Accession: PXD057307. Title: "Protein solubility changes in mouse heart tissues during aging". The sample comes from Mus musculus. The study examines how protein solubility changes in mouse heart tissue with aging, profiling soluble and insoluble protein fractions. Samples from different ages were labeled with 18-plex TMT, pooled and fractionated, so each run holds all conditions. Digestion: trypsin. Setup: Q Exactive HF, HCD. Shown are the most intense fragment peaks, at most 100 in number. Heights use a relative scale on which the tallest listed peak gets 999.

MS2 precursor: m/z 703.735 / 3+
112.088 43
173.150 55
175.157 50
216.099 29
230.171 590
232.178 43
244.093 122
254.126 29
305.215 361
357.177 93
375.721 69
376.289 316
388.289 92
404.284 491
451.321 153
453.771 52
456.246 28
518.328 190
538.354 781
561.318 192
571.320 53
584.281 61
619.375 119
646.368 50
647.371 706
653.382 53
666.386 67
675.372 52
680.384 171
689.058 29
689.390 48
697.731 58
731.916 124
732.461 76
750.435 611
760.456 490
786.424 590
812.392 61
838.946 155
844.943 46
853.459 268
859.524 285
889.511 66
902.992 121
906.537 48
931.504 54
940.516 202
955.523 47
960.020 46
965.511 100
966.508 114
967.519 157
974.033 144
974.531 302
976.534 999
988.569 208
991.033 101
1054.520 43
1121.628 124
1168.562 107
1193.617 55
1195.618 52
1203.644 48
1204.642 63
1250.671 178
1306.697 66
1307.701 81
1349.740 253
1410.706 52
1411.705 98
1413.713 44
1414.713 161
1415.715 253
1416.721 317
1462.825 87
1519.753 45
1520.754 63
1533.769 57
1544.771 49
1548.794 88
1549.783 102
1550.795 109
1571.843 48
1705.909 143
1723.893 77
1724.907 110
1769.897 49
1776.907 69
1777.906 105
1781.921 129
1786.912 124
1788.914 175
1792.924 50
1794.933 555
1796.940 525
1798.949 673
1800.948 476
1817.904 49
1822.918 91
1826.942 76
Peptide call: (tmtpro)-VNEIVETNRPDSK(tmtpro)
Estimated confidence: 0.99
Modified residues: a TMTpro tag on the N-terminus and a TMTpro tag on K13 | Molecular formula: C78[13C]14H155N21[15N]4O30 | Monoisotopic mass: 2108.1723 Da | Share of listed intensity explained: 46% | Cleavages seen: 11 of 12 | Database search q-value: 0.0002 | Protein: 26S proteasome non-ATPase regulatory subunit 6 (Psmd6, Q99JI4) | Measured neutral mass: 2108.183 Da
Assignments: 112.088 imm R-NH3, 216.099 TN internal, 244.093 NE internal, 305.215 cleaved tag, 357.177 NEI internal, 375.721 y(4)²⁺, 376.289 a(1), 404.284 b(1), 451.321 y(1), 453.771 y(5)²⁺, 456.246 NEIV internal, 518.328 b(2), 538.354 y(2), 561.318 y(7)²⁺, 619.375 a(3), 647.371 b(3), 653.382 y(3), 675.372 y(9)²⁺, 680.384 b(9)²⁺, 697.731 precursor-H2O³⁺, 731.916 y(10)²⁺, 732.461 a(4), 750.435 y(4), 760.456 b(4), 786.424 b(11)²⁺, 844.943 y(12)-NH3²⁺, 853.459 y(12)²⁺, 859.524 b(5), 889.511 y(5)-NH3, 906.537 y(5), 988.569 b(6), 1121.628 y(7), 1250.671 y(8), 1349.740 y(9), 1462.825 y(10), 1571.843 b(11), 1705.909 y(12)